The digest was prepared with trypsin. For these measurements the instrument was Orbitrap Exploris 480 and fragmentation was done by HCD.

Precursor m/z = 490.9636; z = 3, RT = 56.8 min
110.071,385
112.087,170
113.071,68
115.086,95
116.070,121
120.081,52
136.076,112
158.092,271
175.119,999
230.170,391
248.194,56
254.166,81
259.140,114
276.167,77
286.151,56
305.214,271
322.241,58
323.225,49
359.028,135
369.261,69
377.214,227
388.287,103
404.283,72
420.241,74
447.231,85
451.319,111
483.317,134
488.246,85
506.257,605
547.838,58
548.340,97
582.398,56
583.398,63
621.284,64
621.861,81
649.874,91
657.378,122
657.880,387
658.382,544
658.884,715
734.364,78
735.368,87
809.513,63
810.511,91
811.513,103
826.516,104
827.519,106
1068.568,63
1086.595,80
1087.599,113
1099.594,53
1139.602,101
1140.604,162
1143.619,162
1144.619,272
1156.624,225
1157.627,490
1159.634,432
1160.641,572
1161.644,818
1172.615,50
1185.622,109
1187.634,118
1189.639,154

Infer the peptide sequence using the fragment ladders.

Precursor: m/z 490.9636; charge: 3+; neutral mass: 1469.869 Da.

y-ion series, C-terminus onward, starting at 19.018 (water plus a proton):
y1 175.119: +156.101 = R
y2 276.167: +101.048 = T
y3 377.214: +101.047 = T
y4 506.257: +129.043 = E
y5 621.284: +115.027 = D
y6 734.364: +113.080 = L/I
Interval from the last y ion to the full peptide (MH+): 736.51 = K(+304.21) with the terminal +304.21

The matched peptide is [+304.2071]-K[+304.2071]LDETTR, calculated mass 1469.870 Da. Caveat: nothing in these steps tells L from I.

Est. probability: 0.99
What each peak is: 175.119 is y1, 276.167 is y2, 377.214 is y3, 506.257 is y4, 621.284 is y5, 734.364 is y6, 369.261 is b1++, 483.317 is b3++, 547.838 is b4++, 158.092 is y1-NH3, 259.140 is y2-NH3, 488.246 is y4-H2O, 112.087 is immonium R-NH3, 305.214 is tag ion